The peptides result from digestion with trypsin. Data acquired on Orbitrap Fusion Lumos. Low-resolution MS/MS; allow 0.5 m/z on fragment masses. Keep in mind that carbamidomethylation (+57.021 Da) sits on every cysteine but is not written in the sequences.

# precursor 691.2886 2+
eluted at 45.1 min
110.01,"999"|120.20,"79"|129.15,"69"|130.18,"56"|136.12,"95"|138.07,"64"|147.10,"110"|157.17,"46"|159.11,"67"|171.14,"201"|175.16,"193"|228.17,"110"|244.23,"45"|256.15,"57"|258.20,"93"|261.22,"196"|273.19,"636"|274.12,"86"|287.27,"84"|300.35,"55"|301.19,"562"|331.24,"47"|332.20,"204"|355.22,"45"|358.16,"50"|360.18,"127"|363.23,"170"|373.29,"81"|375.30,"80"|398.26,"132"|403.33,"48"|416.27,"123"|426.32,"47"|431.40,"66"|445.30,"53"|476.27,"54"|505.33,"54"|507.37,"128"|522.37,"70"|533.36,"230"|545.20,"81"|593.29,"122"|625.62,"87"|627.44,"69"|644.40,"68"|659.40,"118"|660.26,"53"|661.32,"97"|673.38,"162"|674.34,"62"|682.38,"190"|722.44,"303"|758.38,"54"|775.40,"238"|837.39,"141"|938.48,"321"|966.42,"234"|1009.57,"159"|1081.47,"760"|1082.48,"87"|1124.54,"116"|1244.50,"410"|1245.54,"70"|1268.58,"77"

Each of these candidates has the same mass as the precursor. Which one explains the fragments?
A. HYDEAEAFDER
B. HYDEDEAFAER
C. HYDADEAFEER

Option B.

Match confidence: very strong, 99%
Identified fragments: immonium F 120.20, immonium Y 136.12, y1-H2O 157.17, y1 175.16, a2 273.19, b2 301.19, y3-NH3 358.16, y3 375.30, b3-H2O 398.26, b3 416.27, y4-NH3 505.33, y4 522.37, b4 545.20, y5 593.29, b5 660.26, p-H2O++ 682.38, y6 722.44, y7 837.39, y8 966.42, y9 1081.47, y9 M+1 1082.48, y10 1244.50, y10 M+1 1245.54